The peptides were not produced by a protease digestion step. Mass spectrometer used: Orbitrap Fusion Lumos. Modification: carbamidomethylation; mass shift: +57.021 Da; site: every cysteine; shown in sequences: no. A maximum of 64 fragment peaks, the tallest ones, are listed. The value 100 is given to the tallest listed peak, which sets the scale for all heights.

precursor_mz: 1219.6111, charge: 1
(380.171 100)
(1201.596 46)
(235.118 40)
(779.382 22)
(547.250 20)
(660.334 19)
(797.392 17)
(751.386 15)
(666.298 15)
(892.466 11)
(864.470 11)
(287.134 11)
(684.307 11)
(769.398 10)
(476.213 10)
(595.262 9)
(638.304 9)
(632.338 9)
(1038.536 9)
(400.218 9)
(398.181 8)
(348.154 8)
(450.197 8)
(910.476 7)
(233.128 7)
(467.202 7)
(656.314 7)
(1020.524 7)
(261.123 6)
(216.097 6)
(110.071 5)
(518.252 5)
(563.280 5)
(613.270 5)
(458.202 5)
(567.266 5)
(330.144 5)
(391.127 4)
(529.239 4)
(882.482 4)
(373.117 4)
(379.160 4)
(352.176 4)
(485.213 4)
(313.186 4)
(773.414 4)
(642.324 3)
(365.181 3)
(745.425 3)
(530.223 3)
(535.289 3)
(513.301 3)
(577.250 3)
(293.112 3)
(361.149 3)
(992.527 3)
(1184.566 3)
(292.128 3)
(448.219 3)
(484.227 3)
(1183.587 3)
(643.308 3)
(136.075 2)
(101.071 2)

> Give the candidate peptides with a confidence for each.
HPYSQALIQY - 99%

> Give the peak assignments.
235.12,b2+
398.18,b3+
485.21,b4+
613.27,b5+
684.31,b6+
797.39,b7+
910.48,b8+
1038.54,b9+
292.13,y2-H2O+
595.26,b5-H2O+
666.30,b6-H2O+
779.38,b7-H2O+
892.47,b8-H2O+
1020.52,b9-H2O+
656.31,a6+
769.40,a7+
882.48,a8+
1201.60,prec-H2O+
287.13,int. SQA
313.19,int. QAL
330.14,int. PYS-H2O
348.15,int. PYS
361.15,int. YSQ-H2O
379.16,int. YSQ
400.22,int. SQAL
450.20,int. YSQA
476.21,int. PYSQ
547.25,int. PYSQA
660.33,int. PYSQAL
101.07,imm. Q
110.07,imm. H
136.08,imm. Y